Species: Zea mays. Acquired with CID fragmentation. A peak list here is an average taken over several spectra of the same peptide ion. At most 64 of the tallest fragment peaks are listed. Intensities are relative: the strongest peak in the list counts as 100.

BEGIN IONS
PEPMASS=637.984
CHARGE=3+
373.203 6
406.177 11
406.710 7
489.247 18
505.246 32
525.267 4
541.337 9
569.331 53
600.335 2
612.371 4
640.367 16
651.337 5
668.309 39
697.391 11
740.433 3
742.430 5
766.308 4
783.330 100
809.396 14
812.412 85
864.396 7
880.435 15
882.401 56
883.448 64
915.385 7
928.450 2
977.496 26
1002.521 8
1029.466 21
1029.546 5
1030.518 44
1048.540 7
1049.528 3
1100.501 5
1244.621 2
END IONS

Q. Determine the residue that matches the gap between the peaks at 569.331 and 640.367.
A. The residue mass of alanine (A) is 71.037, which matches the gap of 71.036.

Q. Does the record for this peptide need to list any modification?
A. Affirmative: carbamidomethylation on C15.

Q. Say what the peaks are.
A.
406.177	y3
505.246	y4
668.309	y5
783.330	y6
882.401	y7
1029.466	y8
1100.501	y9
569.331	b5
640.367	b6
697.391	b7
812.412	b8
406.710	b8++
883.448	b9
1030.518	b10
766.308	y6-NH3
864.396	y7-H2O
541.337	a5
612.371	a6
1002.521	a10

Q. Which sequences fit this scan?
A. RIEAVAGDAFVDYVC[Carbamidomethyl]AR (99%)

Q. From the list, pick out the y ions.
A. y3, y4, y5, y6, y7, y8 and y9.